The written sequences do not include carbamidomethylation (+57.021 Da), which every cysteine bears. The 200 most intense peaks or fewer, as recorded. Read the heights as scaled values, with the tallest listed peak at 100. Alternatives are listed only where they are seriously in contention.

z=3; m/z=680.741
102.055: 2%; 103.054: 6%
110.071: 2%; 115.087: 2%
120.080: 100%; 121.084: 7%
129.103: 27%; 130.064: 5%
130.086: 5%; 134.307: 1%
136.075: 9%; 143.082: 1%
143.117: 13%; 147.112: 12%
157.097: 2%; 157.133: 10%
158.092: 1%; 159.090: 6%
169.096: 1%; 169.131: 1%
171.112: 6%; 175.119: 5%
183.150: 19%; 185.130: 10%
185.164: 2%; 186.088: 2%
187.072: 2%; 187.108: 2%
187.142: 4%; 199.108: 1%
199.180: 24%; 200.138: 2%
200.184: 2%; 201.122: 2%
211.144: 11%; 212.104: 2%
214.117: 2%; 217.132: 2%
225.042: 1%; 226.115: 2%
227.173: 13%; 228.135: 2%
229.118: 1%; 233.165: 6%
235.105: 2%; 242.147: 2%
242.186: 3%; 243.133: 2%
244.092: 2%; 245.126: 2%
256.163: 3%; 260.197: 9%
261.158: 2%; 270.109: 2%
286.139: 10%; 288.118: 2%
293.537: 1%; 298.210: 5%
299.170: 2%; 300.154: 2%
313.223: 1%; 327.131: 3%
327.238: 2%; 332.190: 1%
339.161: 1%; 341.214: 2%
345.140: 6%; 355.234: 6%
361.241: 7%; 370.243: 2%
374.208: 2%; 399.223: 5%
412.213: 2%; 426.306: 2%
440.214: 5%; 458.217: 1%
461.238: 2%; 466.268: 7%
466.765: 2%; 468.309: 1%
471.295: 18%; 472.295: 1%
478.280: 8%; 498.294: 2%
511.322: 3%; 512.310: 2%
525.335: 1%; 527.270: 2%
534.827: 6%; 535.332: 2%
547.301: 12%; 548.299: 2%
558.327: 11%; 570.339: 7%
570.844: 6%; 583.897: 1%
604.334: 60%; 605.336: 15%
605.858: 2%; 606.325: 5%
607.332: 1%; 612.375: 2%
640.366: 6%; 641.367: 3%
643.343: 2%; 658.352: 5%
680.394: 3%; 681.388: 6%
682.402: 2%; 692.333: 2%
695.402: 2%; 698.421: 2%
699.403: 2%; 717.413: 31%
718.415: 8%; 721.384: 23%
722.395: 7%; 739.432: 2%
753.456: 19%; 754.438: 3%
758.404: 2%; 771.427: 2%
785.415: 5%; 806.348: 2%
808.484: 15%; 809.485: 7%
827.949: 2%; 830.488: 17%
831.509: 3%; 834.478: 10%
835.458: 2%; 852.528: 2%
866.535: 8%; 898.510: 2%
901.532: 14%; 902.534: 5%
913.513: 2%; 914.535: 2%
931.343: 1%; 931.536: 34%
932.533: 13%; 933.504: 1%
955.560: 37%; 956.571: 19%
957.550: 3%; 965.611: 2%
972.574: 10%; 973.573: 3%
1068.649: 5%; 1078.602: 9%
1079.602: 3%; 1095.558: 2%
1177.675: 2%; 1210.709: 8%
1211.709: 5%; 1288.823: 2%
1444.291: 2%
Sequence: LALKPDGLFLAAILGGETLK 99%
Mods: none
Molecular formula: C96H162N22O26
Stretches of unproven order: L1-A2, P5-G7, G16-E17
Interpreted peaks: 102.055 is E immonium, 115.087 is AA-CO internal, 120.080 is F immonium, 121.084 is F immonium isotope, 129.103 is y1-H2O, 130.086 is y1-NH3, 143.082 is AA internal, 143.117 is GL-CO internal, 147.112 is y1, 157.133 is a2, 171.112 is GL internal, 185.130 is b2, 187.072 is GE internal, 199.180 is IL-CO internal, 200.184 is IL-CO internal isotope, 227.173 is IL internal, 228.135 is LGG internal, 233.165 is LF-CO internal, 242.186 is y2-H2O, 244.092 is GGE internal, 256.163 is LAA internal, 260.197 is y2, 261.158 is LF internal, 270.109 is PDG internal, 286.139 is DGL internal, 288.118 is GET internal, 298.210 is b3, 313.223 is ALK internal, 341.214 is ILGG internal, 345.140 is GGET internal, 355.234 is AILG internal, 361.241 is y3, 426.306 is b4, 478.280 is b9^2+, 534.827 is b10^2+, 535.332 is b10^2+ isotope, 547.301 is y5, 570.339 is b11^2+, 570.844 is b11^2+ isotope, 604.334 is y6, 605.336 is y6 isotope, 605.858 is b12^2+, 643.343 is PDGLFL internal, 695.402 is b7, 699.403 is y7-H2O, 717.413 is y7, 718.415 is y7 isotope, 808.484 is b8, 809.485 is b8 isotope, 830.488 is y8, 901.532 is y9, 902.534 is y9 isotope, 955.560 is b9, 956.571 is b9 isotope, 972.574 is y10, 973.573 is y10 isotope, 1068.649 is b10, 1210.709 is b12, 1211.709 is b12 isotope

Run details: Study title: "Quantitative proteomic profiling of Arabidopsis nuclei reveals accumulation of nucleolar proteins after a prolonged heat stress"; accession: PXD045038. Derived from Arabidopsis thaliana. Percoll-gradient nuclei isolation from seedlings; nuclear proteins stacked in SDS-PAGE gel, in-gel trypsin digestion; nanoAcquity nanoLC coupled to Q Exactive Plus, data-dependent acquisition, label-free XIC quantification (Proline). Sample conditions: strain: Col-0; material: seedling nuclei; time: 15-day-old seedlings; medium: MS medium with 1% sucrose; extract: nuclear protein extract. Proteolytic enzyme: trypsin. These spectra were measured on Q Exactive Plus.